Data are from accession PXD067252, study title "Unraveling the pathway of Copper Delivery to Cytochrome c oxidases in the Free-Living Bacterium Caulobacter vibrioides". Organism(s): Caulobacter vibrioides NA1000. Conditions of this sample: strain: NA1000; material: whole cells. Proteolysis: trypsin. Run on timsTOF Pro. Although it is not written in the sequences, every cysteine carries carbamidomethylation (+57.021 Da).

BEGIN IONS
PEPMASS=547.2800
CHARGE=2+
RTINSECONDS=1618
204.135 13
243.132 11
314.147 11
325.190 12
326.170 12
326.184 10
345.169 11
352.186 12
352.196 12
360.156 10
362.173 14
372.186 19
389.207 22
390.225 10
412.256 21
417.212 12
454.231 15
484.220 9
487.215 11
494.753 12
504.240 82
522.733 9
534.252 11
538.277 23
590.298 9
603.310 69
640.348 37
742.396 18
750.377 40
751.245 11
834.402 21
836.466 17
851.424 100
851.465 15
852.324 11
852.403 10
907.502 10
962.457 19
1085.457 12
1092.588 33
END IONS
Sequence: LETFVDANGK (secure, 99%)
Molecular formula: C48H76N12O17; Calculated monoisotopic mass: 1092.5451 Da; Mass error: +0.3 ppm; Intensity explained: 56%; Cleavages seen: 6 of 9; Protein: Glutathione hydrolase proenzyme (CCNA_01035, A0A0H3C5B7); Order not shown by the fragments: L1-E2, A7-N8, G9-K10
Assigned peaks: {"204.135": "y2", "389.207": "y4", "504.240": "y5", "603.310": "y6", "750.377": "y7", "851.424": "y8", "243.132": "b2", "372.186": "y4-NH3", "487.215": "y5-NH3", "834.402": "y8-NH3", "417.212": "y8-H2O^2", "962.457": "y9-H2O", "326.170": "b3-H2O", "538.277": "prec-H2O^2"}